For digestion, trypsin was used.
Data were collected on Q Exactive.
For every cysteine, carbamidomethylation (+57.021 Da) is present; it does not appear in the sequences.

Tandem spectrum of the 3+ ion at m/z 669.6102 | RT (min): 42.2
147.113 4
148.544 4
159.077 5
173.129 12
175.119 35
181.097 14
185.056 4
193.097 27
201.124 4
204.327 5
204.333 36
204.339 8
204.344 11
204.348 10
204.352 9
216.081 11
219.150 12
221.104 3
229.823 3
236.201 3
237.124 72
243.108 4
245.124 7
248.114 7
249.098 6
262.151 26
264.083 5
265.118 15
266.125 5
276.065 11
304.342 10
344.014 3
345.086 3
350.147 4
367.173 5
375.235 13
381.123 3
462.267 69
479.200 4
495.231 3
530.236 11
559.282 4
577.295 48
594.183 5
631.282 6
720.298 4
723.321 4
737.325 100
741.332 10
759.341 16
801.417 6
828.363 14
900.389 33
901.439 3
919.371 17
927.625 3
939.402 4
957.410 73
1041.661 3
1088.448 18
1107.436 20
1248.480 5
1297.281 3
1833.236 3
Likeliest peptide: TYQHTQCMGYCDSISR (near certain)
Modified residues: only the fixed ones
Chemical formula: C81H123N25O29S3
Monoisotopic mass: 2005.8081 Da
Explained intensity: 71%
Bonds covered: 13 of 15
Order not shown by the fragments: T1-Y2, Q3-H4
Annotated peaks: 175.119 = y1 +R, 262.151 = y2 +S, 375.235 = y3 +I, 462.267 = y4 +S, 577.295 = y5 +D, 737.325 = y6 +C, 900.389 = y7 +Y, 957.410 = y8 +G, 1088.448 = y9 +M, 1248.480 = y10 +C, 265.118 = b2 +TY, 530.236 = b4 +QH, 631.282 = b5 +T, 759.341 = b6 +Q, 919.371 = b7 +C, 1107.436 = b9 +MG, 245.124 = y2-NH3, 559.282 = y5-H2O, 720.298 = y6-NH3, 939.402 = y8-H2O, 741.332 = b6-H2O, 237.124 = a2, 173.129 = SI-CO internal, 201.124 = SI internal, 266.125 = QH internal, 276.065 = CD internal, 367.173 = QHT internal, 381.123 = GYC internal, 495.231 = QHTQ internal